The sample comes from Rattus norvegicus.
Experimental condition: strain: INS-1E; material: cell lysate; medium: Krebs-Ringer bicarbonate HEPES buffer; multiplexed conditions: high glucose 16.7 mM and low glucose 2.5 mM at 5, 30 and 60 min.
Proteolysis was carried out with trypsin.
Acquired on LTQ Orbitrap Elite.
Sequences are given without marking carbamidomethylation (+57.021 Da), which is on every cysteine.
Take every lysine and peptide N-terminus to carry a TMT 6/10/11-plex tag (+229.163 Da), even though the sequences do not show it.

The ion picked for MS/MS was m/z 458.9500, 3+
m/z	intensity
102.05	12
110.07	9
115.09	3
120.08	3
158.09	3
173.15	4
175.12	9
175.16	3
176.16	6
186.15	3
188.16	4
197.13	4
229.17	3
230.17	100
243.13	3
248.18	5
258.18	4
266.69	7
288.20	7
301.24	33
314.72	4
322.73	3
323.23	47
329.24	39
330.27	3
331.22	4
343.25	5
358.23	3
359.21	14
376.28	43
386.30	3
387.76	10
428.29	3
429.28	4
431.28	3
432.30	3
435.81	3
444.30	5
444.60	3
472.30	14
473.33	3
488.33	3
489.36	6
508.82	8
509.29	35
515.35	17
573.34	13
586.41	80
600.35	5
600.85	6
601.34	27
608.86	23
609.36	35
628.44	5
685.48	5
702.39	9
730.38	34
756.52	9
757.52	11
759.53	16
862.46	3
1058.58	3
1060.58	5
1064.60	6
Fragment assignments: cleaved tag (230.17); y3++ (323.23); y1 (376.28); b4 (730.38); b3 (601.34); y2-NH3 (515.35); b1 (359.21); b2 (472.30); a3 (573.34); Imm-E (102.05); y4++ (387.76); a4 (702.39); y6++ (508.82); y2++ (266.69); a2 (444.30); y3-NH3 (628.44); a1 (331.22); y3-NH3++ (314.72); y2-NH3++ (258.18)
Best candidate: ELEEIRK
Match confidence: good, 95%
Lower-ranked matches: none found
Elemental formula: C55[13C]8H109N13[15N]2O18
Mass error: -0.2 ppm
Intensity explained: 47%
Backbone bonds with an ion: 6 of 6
Stretches of unproven order: none